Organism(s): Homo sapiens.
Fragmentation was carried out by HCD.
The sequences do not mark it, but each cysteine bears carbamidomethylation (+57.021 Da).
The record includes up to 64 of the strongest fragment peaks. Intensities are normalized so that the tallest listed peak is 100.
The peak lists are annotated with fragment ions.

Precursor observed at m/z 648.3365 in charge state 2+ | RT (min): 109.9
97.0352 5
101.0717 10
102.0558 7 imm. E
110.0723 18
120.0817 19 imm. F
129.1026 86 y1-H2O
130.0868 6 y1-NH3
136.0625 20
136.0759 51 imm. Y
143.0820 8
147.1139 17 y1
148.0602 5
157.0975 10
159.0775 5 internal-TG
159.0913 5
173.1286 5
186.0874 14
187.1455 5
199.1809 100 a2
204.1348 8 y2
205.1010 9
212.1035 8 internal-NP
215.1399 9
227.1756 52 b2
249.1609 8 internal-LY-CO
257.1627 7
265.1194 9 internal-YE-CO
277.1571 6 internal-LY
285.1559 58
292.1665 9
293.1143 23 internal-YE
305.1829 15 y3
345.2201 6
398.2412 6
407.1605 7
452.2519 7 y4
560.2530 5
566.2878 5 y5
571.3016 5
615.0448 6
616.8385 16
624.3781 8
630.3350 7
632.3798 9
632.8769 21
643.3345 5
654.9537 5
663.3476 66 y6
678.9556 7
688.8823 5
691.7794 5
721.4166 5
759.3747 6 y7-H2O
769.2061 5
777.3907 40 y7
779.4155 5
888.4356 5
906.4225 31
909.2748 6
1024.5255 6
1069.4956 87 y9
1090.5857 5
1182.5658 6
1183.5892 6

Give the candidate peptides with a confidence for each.
ILYENPNFTGK [99%]

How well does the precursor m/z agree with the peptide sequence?
m/z (calc) = 648.3352; error = +2.1 ppm.

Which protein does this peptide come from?
Beta-crystallin B2 (CRYBB2, P43320), residues 110 to 120.